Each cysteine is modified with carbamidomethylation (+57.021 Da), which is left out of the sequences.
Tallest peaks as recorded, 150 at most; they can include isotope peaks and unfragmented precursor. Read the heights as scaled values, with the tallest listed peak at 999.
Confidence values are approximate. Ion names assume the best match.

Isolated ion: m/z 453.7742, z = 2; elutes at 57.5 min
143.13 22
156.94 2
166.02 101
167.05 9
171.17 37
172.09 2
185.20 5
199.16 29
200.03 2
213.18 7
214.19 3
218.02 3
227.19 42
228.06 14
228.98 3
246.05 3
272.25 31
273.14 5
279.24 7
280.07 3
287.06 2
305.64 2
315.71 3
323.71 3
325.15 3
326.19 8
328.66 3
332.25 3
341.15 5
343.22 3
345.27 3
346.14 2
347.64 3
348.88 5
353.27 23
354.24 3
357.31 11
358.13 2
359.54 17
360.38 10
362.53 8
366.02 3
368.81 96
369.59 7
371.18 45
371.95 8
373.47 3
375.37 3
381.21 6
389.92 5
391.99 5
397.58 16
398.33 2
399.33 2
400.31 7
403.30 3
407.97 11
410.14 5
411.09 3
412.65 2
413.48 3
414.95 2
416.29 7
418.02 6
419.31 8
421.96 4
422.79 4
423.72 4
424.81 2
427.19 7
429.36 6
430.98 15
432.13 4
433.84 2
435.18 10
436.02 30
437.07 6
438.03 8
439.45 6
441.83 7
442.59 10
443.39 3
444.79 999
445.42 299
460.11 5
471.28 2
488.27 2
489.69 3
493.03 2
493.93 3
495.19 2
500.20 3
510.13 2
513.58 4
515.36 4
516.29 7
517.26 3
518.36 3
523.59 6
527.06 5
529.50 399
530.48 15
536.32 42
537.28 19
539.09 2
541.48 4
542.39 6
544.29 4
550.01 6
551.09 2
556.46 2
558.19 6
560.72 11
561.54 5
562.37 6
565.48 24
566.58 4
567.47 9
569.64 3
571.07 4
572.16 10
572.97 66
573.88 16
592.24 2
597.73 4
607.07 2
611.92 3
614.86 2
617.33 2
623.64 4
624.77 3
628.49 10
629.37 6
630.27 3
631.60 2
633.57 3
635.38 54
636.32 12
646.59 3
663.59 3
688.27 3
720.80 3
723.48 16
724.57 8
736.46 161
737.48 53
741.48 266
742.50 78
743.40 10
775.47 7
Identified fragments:
143.13 a2
166.02 y1
171.17 b2
272.25 b3
353.27 b4-H2O
354.24 b4-H2O M+1
368.81 y6 2+
371.18 b4
444.79 precursor-H2O 2+
536.32 y4
537.28 y4 M+1
635.38 y5
636.32 y5 M+1
736.46 y6
737.48 y6 M+1
741.48 b7
742.50 b7 M+1
Likeliest peptide: GLTVKEIF (confident)
Mods: none
Formula: C43H71N9O12
Precursor error: +12.8 ppm
Matched intensity: 57%
Measured neutral mass: 905.534 Da
Stretches of unproven order: G1-L2, K5-I7

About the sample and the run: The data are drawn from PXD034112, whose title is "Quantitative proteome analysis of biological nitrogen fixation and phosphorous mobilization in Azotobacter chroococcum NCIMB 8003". The protein sample was treated with trypsin for digestion. Precursors were fragmented using CID; instrument: Orbitrap Fusion. Expect fragment mass errors of up to 0.5 m/z.